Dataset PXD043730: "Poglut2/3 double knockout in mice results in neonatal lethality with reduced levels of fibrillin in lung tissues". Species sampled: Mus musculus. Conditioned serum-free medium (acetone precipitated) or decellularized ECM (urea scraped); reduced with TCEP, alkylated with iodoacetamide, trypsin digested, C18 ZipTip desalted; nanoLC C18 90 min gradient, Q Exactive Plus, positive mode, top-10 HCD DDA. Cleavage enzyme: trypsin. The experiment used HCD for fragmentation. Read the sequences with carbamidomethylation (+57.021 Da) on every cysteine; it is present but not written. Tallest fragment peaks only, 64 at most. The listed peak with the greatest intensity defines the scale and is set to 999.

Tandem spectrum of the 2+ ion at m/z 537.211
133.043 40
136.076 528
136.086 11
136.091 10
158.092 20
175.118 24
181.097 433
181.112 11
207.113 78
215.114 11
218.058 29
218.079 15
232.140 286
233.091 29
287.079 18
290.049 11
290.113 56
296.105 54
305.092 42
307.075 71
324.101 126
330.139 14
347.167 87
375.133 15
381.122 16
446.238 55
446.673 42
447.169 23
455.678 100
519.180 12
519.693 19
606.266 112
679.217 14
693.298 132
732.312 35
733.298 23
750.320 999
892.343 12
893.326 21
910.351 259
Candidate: YCGSCVDGR (very high, 99%)
Modifications: only the fixed ones
Chemical formula: C41H64N14O16S2
Monoisotopic mass: 1072.4066 Da
Intensity explained: 80%
Source protein: CCN family member 1 (Ccn1, P18406)
Protein positions: 311-319
Species: Mus musculus
Observed mass: 1072.407 Da
Stretches of unproven order: none
Peak annotations: 175.118 y_1, 232.140 y_2, 347.167 y_3, 446.238 y_4, 606.266 y_5, 693.298 y_6, 750.320 y_7, 910.351 y_8, 455.678 y_8++, 324.101 b_2, 381.122 b_3, 158.092 y_1-NH3, 215.114 y_2-NH3, 330.139 y_3-NH3, 732.312 y_7-H2O, 733.298 y_7-NH3, 892.343 y_8-H2O, 893.326 y_8-NH3, 446.673 y_8-H2O++, 447.169 y_8-NH3++, 296.105 a_2, 218.058 int CG, 287.079 int CGS-H2O, 305.092 int CGS, 375.133 int CVD, 133.043 imm. C(cam), 136.076 imm. Y